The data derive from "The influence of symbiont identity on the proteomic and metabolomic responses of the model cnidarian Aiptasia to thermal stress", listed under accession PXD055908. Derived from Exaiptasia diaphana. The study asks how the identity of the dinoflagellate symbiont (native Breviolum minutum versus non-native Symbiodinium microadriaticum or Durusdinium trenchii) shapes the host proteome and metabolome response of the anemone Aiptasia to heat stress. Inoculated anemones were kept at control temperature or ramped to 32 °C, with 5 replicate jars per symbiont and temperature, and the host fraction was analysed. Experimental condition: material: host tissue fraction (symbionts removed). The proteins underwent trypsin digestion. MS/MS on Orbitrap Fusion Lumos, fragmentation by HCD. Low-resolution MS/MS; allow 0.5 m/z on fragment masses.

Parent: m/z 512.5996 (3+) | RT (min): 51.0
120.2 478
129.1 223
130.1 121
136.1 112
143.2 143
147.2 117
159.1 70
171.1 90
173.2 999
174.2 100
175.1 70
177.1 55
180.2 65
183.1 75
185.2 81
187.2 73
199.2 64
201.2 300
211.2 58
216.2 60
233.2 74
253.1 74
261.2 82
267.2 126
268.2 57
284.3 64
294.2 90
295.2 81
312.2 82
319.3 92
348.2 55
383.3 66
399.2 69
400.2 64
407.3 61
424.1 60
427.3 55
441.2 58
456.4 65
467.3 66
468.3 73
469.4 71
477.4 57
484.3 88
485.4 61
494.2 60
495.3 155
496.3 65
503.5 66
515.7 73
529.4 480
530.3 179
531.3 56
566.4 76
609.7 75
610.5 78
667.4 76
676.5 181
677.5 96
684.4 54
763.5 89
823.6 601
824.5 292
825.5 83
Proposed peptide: LGFSTSGNHLDIFK
Confidence in the match: probable, 90%
Chemical formula: C70H106N18O21 | Matched intensity: 16% | Cleavages seen: 5 of 13 | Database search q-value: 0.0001 | Observed mass: 1534.777 Da | Residues whose order the peaks leave open: L1-G2, F3-S4, T5-D11
Peak annotations:
| m/z | ion |
|---|---|
| 120.2 | F immonium |
| 129.1 | y1-H2O |
| 143.2 | a2 |
| 147.2 | y1 |
| 171.1 | b2 |
| 294.2 | y2 |
| 407.3 | y3 |
| 566.4 | y10^2 |